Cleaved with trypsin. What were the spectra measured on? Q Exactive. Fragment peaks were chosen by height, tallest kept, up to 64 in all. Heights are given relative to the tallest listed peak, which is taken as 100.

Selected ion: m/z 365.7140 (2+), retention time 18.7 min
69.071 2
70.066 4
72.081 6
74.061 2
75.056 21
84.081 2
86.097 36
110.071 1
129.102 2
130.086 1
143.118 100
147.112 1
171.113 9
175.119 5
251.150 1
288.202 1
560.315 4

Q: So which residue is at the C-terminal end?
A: Arginine, i.e. R.

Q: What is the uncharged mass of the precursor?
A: Multiplying (m/z − 1.00728) by 2 gives a neutral mass of 729.413 Da.

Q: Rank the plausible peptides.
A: GIGNTLR
Confidence: 0.90

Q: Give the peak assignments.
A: 143.12 [a2], 86.10 [imm(L/I)], 171.11 [b2], 175.12 [y1], 560.32 [y5], 74.06 [imm(T)], 288.20 [y2]

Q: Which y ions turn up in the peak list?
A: y1, y2 and y5.

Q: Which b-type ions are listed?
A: b2.

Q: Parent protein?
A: 4-hydroxy-3-methylbut-2-en-1-yl diphosphate synthase (flavodoxin) (ispG, A0A0B6ALZ7), residues 229 to 235.

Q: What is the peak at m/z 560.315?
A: m/z 560.315 is identified as y5, representing the last 5 residues (GNTLR), charge 1+.